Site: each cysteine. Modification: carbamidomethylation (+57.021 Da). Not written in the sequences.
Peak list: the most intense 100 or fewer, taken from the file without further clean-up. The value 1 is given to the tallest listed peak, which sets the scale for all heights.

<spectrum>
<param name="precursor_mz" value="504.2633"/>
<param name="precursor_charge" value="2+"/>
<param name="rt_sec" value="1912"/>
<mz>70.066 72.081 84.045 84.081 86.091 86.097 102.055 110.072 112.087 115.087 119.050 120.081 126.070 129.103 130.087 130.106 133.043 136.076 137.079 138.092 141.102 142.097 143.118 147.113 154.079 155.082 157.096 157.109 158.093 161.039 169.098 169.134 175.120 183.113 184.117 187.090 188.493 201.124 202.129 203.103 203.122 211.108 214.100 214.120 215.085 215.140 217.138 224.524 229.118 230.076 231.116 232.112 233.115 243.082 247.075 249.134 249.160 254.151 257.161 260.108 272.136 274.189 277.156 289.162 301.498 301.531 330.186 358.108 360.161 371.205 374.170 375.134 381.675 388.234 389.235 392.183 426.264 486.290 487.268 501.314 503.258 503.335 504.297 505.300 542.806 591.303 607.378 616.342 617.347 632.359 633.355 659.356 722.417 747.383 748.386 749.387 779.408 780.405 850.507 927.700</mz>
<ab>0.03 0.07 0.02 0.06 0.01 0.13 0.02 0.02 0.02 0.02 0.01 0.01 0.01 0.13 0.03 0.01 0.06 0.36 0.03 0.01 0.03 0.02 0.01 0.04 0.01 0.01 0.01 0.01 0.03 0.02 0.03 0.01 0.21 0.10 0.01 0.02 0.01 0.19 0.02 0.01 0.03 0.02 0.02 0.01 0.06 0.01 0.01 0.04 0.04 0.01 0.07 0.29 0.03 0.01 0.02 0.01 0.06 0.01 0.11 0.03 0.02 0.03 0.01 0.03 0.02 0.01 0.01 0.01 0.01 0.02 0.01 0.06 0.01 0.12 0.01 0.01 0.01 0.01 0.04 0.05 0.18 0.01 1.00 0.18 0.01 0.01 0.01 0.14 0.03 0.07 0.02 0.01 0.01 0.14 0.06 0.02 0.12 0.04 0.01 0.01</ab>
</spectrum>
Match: EVYLDNVR
How sure: 98%
Elemental formula: C44H70N12O15; Calculated mass: 1006.5084 Da; Error: +3.7 ppm; Backbone bonds with an ion: 5 of 7; Organism: Streptomyces peucetius; Precursor neutral mass: 1006.512 Da
Explained peaks:
136.076 imm Y
175.120 y1
201.124 a2
616.342 y5
86.097 imm L/I
388.234 y3
779.408 y6
257.161 y2-NH3
72.081 imm V
249.160 int. YL-CO
229.118 b2
780.405 y6 M+1
617.347 y5 M+1
158.093 y1-NH3
274.189 y2
137.079 imm Y M+1
211.108 b2-H2O
84.045 imm E-H2O
102.055 a1
371.205 y3-NH3
112.087 imm R-NH3
202.129 a2 M+1
389.235 y3 M+1
230.076 int. DN
214.120 int. NV
374.170 b3-H2O
277.156 int. YL
392.183 b3
157.109 y1-H2O
Another precursor seems to contribute: CVDMIVNR, 2+, precursor 503.75. Ions: b2 260.108, y2 289.162, b3 375.134, y4 501.314, y5 632.359, y6 747.383

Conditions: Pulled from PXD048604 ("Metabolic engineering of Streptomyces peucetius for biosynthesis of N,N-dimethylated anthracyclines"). Sample origin: Streptomyces peucetius subsp. caesius. Proteolytic enzyme: trypsin. Measured on Q Exactive HF (HCD).